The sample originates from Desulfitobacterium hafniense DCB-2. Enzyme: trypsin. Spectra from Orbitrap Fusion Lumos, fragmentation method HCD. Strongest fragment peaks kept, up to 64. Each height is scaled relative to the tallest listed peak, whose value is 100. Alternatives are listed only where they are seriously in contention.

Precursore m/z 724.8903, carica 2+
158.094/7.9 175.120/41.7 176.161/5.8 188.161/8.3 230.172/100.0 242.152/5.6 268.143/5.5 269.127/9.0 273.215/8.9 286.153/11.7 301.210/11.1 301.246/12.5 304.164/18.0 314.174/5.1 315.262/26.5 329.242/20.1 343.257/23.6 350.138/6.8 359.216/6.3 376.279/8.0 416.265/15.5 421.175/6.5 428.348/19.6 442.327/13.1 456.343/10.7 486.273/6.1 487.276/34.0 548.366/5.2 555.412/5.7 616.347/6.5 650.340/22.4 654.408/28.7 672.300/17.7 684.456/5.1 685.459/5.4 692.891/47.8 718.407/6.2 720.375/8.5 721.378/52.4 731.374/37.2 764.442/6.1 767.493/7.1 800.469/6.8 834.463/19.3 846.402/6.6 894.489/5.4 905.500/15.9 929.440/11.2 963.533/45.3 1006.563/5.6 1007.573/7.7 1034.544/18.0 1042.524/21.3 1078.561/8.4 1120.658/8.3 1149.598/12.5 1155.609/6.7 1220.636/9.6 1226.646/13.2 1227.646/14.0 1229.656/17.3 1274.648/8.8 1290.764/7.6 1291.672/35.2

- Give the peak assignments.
  175.120 → y1 +R
304.164 → y2 +E
731.374 → y6
846.402 → y7 +D
343.257 → b1 +[TMT6plex]-I
456.343 → b2 +I
718.407 → b4 +M[Oxidation]D
158.094 → y1-NH3
286.153 → y2-H2O
929.440 → y8-CH4SO
1042.524 → y9-CH4SO
654.408 → b4-CH4SO
767.493 → b5-CH4SO
315.262 → a1
428.348 → a2
692.891 → parent-CH4SO^2+
230.172 → whole tag

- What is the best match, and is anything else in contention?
  [TMT6plex]-IIM[Oxidation]DLQGEER (very high, 99%)
Apparently also in the isolation window: [TMT6plex]-AADYAIAEIQR, 2+, precursor 725.40. Ions: y3 416.265, b3 487.276, y5 616.347, b4 650.340, b5 721.378, y7 800.469, b6 834.463, b7 905.500, y8 963.533, b8 1034.544, y9 1078.561, y10 1149.598